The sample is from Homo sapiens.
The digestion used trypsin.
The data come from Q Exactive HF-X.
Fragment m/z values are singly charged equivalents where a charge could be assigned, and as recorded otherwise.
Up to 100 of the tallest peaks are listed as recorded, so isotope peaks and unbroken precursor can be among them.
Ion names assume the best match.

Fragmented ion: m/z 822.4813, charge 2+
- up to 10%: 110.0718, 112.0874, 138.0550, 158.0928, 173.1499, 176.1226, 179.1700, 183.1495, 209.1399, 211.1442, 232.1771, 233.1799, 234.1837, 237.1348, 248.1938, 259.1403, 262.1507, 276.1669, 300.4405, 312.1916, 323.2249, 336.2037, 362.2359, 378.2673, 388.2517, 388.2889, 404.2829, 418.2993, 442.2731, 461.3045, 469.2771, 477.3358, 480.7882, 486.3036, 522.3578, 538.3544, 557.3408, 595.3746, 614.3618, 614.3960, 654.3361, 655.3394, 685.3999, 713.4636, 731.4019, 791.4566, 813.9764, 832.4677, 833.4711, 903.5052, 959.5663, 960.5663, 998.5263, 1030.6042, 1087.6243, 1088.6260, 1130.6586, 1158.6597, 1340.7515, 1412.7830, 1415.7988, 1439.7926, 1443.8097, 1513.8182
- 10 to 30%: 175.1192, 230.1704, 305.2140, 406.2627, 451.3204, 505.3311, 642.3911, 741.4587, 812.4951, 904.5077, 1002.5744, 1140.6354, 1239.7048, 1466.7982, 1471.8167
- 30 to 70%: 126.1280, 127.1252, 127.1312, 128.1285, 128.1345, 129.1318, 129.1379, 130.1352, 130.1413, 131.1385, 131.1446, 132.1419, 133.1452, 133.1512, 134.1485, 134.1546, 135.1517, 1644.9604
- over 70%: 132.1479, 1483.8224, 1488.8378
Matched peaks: 175.1192 is y1+ +R, 276.1669 is y2+ +T, 486.3036 is y4+ +PI, 557.3408 is y5+ +A, 614.3618 is y6+ +G, 685.3999 is y7+ +A, 832.4677 is y8+ +F, 903.5052 is y9+ +A, 1002.5744 is y10+ +V, 406.2627 is b1+ +(+304.21)-T, 505.3311 is b2+ +V, 642.3911 is b3+ +H, 741.4587 is b4+ +V, 812.4951 is b5+ +A, 959.5663 is b6+ +F, 1030.6042 is b7+ +A, 1087.6243 is b8+ +G, 1158.6597 is b9+ +A, 158.0928 is y1-NH3+, 259.1403 is y2-NH3+, 469.2771 is y4-NH3+, 378.2673 is a1+, 477.3358 is a2+, 614.3960 is a3+, 713.4636 is a4+, 1130.6586 is a9+, 813.9764 is precursor-NH3++, 312.1916 is int. PIT, 336.2037 is int. VHV, 110.0718 is imm H, 112.0874 is imm R-NH3, 305.2140 is intact tag, 126.1280 is tag reporter, 127.1252 is tag reporter, 127.1312 is tag reporter, 128.1285 is tag reporter, 128.1345 is tag reporter, 129.1318 is tag reporter, 129.1379 is tag reporter, 130.1352 is tag reporter, 130.1413 is tag reporter, 131.1385 is tag reporter, 131.1446 is tag reporter, 132.1419 is tag reporter, 132.1479 is tag reporter, 133.1452 is tag reporter, 133.1512 is tag reporter, 134.1485 is tag reporter, 134.1546 is tag reporter, 135.1517 is tag reporter, 176.1226 is y1+ iso1, 833.4711 is y8+ iso1
Top candidate: (+304.21)-TVHVAFAGAPITR (very strong)
Monoisotopic mass: 1642.9480 Da; Error: +0.0 ppm; Share of listed intensity explained: 73%; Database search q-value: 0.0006; Protein: Filamin-C (FLNC, Q14315); Protein positions: 449-461; Neutral mass: 1642.948 Da; Peptide ends: one end was not made by the enzyme; Order taken from the database: P10-I11